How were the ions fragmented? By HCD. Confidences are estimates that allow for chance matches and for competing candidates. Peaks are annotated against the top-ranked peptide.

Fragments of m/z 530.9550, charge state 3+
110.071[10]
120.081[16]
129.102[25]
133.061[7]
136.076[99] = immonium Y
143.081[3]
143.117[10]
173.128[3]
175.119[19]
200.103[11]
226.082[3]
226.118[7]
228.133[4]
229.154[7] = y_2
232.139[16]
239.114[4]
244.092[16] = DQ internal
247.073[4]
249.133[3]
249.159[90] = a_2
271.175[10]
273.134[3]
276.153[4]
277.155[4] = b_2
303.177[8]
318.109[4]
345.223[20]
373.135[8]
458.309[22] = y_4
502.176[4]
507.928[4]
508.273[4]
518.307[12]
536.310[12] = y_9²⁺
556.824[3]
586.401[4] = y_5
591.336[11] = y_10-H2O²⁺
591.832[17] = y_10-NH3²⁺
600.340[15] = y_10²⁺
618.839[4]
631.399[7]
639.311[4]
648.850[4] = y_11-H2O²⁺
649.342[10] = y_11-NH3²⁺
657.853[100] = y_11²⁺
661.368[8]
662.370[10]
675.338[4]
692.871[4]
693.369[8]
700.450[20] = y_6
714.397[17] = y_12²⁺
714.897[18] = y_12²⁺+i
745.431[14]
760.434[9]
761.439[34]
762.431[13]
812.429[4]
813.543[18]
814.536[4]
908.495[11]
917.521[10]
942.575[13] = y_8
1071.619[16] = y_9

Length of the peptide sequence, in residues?
Residue count: 13.

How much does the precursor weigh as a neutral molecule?
It comes to 1589.843 Da, via (m/z − 1.00728) × 3.

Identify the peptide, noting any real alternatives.
YIDQEELNKTKPI 0.90

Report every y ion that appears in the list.
y2, y4, y5, y6, y8, y9, y10, y11 and y12.

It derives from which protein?
Heat shock protein HSP 90-alpha A2 (HSP90AA2P, Q14568), residues 283 to 295 (not unique: other genes encoding it, 3).

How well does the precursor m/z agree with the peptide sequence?
Calculated m/z 530.9506 implies an error of +8.2 ppm.